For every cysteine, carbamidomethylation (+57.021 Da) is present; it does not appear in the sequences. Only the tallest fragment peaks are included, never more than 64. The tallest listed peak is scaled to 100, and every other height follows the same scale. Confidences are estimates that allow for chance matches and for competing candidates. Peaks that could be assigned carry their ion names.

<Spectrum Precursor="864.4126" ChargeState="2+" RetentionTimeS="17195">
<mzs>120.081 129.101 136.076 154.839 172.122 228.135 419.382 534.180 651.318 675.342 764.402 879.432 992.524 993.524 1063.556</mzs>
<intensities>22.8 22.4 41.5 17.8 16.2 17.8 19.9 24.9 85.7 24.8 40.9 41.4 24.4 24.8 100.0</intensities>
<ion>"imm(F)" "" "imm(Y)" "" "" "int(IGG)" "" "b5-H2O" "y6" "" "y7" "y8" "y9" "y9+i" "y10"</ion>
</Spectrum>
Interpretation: ESGDYLALDIGGTNFR
Confidence: probable, 90%
Mods: none | Theoretical neutral mass: 1726.8162 Da | Share of listed intensity explained: 81%

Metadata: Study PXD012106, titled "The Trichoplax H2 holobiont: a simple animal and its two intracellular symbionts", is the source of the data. Organism of origin: Trichoplax sp. H2. FASP digestion of pooled Trichoplax (10 or 30 animals), 0.8-3 ug peptide, nanoLC 75 cm C18 column with 460 min gradient, Q Exactive Plus. Experimental condition: material: whole animals. Proteins were proteolysed with trypsin. Fragmentation: HCD.